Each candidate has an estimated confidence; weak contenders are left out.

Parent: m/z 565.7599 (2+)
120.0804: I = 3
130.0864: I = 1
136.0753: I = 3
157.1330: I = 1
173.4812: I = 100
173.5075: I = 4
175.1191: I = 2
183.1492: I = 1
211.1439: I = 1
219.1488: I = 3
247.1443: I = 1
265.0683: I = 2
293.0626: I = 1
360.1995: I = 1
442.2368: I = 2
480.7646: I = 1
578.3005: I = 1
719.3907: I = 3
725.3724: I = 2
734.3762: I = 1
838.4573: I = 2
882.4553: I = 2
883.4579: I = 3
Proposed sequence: MC(cm)LFAGFQR (confidence 90%)
Calculated monoisotopic mass: 1129.5049 Da
Explained intensity: 9%
Measured neutral mass: 1129.505 Da
Order taken from the database: M1-C2, A5-Q8
Marked peaks: 175.1191 is y1; 578.3005 is y5; 725.3724 is y6; 838.4573 is y7; 293.0626 is b2; 265.0683 is a2; 120.0804 is immonium F

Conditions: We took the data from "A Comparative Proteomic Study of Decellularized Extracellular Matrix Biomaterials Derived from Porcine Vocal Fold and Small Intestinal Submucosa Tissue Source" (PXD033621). Taxonomy: Sus scrofa. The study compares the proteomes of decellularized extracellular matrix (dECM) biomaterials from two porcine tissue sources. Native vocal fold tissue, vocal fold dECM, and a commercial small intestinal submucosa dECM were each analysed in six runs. Vocal fold dECM made by NaCl lysis, nuclease and isopropanol washes, then cryomilling. Lysates run as a single stacking gel band, reduced with DTT, alkylated with iodoacetic acid, trypsin digested. Nano-LC C18 3 h gradient, Orbitrap Fusion, HCD top speed. Experimental condition: material: vocal fold; treatment: decellularized. The proteins were cleaved with trypsin. The data come from Orbitrap Fusion.